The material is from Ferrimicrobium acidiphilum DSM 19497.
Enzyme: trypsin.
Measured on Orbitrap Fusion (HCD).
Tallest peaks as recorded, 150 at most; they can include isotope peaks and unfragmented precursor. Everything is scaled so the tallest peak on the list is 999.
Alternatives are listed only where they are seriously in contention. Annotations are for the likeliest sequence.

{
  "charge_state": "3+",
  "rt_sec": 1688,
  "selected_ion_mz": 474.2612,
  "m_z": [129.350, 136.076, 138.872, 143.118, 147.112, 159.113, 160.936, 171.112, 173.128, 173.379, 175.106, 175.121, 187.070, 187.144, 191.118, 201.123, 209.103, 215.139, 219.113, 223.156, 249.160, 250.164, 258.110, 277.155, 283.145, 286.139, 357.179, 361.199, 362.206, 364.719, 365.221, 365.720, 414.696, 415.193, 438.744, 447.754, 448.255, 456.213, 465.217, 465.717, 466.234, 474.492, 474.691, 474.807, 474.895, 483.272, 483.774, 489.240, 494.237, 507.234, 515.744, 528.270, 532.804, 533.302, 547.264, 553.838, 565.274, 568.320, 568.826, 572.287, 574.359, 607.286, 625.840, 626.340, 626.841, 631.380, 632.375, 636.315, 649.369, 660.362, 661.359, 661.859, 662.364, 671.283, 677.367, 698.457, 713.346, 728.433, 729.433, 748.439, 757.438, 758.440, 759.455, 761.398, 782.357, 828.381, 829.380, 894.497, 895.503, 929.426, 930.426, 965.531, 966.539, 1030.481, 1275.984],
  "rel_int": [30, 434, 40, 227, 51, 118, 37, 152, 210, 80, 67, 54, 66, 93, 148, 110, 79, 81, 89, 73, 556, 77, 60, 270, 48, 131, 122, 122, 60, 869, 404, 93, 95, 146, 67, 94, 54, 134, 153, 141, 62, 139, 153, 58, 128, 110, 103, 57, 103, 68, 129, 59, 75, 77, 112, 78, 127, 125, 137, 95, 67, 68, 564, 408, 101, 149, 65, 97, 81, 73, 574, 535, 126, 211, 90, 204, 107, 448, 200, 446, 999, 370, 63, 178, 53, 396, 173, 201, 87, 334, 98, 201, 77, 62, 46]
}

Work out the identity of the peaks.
[(143.118, "a2"), (171.112, "b2"), (175.121, "y1"), (258.110, "internal-AN(deam)A"), (286.139, "b3"), (357.179, "b4"), (361.199, "y2"), (362.206, "y2 13C"), (438.744, "y7-H2O^2"), (447.754, "y7^2"), (448.255, "y7^2 13C"), (483.272, "y8^2"), (483.774, "y8^2 13C"), (532.804, "y9^2"), (533.302, "y9^2 13C"), (568.320, "y10^2"), (568.826, "y10^2 13C"), (625.840, "y11^2"), (626.340, "y11^2 13C"), (626.841, "y11^2 13C2"), (661.359, "y12^2"), (661.859, "y12^2 13C"), (662.364, "y12^2 13C2"), (757.438, "y6"), (758.440, "y6 13C"), (761.398, "b8"), (894.497, "y7"), (895.503, "y7 13C"), (965.531, "y8"), (966.539, "y8 13C")]

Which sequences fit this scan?
VAN(deam)AVAHPSIVWR
Conf.: confident, 99%

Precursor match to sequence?
Using the theoretical m/z of 474.2614, one obtains an error of -0.4 ppm.

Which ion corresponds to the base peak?
m/z 757.438 is identified as y6, representing the last 6 residues (PSIVWR), charge 1+.

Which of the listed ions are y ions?
y1, y2, y6, y7, y8, y9, y10, y11 and y12.

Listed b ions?
b2, b3, b4 and b8.